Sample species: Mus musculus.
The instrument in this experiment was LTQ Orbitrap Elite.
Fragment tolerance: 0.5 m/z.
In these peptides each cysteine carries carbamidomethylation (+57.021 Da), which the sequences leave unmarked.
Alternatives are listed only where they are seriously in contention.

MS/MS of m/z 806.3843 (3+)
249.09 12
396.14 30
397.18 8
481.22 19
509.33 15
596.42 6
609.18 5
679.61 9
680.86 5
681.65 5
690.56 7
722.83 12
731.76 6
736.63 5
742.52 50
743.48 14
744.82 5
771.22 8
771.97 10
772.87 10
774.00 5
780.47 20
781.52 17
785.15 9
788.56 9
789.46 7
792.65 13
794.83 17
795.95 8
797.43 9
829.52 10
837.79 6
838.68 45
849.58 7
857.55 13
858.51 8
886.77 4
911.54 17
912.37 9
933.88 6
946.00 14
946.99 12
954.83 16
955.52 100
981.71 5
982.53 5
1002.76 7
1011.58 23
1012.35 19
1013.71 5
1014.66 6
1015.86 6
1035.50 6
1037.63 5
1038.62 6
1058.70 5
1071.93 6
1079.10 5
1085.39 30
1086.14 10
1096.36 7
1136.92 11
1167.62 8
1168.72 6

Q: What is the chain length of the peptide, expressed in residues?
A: The peptide has 21 residues.

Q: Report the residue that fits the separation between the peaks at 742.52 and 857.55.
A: The spacing of 115.03 matches aspartate (D), whose residue mass is 115.03.

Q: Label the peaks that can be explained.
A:
* 742.52 = y6
* 857.55 = y7 +D
* 679.61 = y12^2+
* 780.47 = y14^2+ +SD
* 911.54 = y16^2+ +FD
* 1011.58 = y18^2+ +IS
* 1085.39 = y19^2+ +F
* 249.09 = b2 +(-nh3)-QH
* 396.14 = b3 +F
* 509.33 = b4 +I
* 596.42 = b5 +S
* 858.51 = b7 +FD
* 838.68 = b15^2+
* 946.00 = y17-H2O^2+
* 397.18 = b3 isotope

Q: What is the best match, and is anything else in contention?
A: (-nh3)-QHFISFDSDRSGTVDPQELQK
Conf.: 99%

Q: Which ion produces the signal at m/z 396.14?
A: The ion b3 accounts for m/z 396.14: the first 3 residues (QHF), charge 1+.

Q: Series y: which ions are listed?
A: y6, y7, y12, y14, y16, y18 and y19.

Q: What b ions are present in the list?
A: b2, b3, b4, b5, b7 and b15.

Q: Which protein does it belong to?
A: Sorcin (Sri, Q6P069), residues 107 to 127.